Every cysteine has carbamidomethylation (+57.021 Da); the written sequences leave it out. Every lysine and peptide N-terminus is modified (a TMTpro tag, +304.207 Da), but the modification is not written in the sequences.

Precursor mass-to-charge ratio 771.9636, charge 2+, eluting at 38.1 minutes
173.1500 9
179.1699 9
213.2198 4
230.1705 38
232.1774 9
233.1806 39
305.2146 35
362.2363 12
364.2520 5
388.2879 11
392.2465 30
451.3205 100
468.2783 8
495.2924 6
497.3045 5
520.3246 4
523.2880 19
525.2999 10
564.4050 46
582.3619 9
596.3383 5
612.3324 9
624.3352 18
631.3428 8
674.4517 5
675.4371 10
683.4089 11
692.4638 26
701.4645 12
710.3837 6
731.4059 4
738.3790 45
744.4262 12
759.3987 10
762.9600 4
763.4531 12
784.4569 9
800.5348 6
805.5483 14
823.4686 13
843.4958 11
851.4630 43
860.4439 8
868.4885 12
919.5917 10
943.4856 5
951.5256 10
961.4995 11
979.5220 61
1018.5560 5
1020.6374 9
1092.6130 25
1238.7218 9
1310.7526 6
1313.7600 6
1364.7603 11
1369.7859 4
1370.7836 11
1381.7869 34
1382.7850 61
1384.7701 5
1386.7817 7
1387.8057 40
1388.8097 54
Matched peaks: 451.3205 y1 +K, 564.4050 y2 +I, 692.4638 y3 +Q, 805.5483 y4 +L, 919.5917 y5 +N, 1020.6374 y6 +T, 392.2465 b1 +S, 523.2880 b2 +M, 624.3352 b3 +T, 738.3790 b4 +N, 851.4630 b5 +L, 979.5220 b6 +Q, 1092.6130 b7 +I, 674.4517 y3-H2O, 675.4371 y3-NH3, 364.2520 a1, 495.2924 a2, 596.3383 a3, 710.3837 a4, 823.4686 a5, 951.5256 a6, 762.9600 p-H2O^2+, 763.4531 p-NH3^2+, 305.2146 intact tag
Leading candidate: SMTNLQIK (0.99)
Molecular formula: C55[13C]14H121N13[15N]4O19S
Precursor error: +1.9 ppm
Share of listed intensity explained: 51%
Bond coverage: 7 of 7
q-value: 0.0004
Observed mass: 1541.913 Da

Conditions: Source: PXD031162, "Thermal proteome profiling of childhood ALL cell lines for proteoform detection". The sample material stems from Homo sapiens. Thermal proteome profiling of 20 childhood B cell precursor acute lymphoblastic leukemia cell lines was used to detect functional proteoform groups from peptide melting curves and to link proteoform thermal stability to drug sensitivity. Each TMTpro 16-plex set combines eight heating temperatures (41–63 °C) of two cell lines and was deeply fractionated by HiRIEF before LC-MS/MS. Experimental condition: material: cells; health: childhood B cell precursor acute lymphoblastic leukemia; extract: soluble protein after heat treatment; fraction: 56. The digesting enzyme was trypsin. Data were collected with HCD fragmentation on Q Exactive HF.